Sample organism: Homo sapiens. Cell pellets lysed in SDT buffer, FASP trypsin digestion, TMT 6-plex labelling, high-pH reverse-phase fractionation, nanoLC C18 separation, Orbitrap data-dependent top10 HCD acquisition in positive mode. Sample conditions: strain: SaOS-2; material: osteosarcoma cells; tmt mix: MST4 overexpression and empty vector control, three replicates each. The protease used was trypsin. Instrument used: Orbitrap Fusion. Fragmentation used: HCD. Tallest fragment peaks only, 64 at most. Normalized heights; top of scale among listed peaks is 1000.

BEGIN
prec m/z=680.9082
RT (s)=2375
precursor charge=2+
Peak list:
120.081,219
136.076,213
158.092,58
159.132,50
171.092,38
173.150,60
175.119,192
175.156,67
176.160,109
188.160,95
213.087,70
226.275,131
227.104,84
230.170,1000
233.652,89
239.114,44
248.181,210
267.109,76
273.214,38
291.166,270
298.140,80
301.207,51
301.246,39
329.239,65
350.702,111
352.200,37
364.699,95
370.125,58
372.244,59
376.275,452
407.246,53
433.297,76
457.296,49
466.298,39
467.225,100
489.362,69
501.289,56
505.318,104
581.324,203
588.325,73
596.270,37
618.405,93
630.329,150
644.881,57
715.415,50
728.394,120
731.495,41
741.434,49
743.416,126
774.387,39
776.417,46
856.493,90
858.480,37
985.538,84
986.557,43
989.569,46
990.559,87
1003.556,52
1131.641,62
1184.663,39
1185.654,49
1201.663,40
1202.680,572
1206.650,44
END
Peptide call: (+229.16)-AAELELEK(+229.16) (low) / (+229.16)-PSSELLEK(+229.16) (very low) / (+229.16)-AAEELLEK(+229.16) (very low)
Fragment annotation for the leading candidate:
* 376.275 = y1+
* 505.318 = y2+
* 618.405 = y3+
* 989.569 = y6+
* 301.207 = b1+
* 372.244 = b2+
* 501.289 = b3+
* 743.416 = b5+
* 856.493 = b6+
* 985.538 = b7+
* 273.214 = a1+
* 715.415 = a5+
* 230.170 = intact tag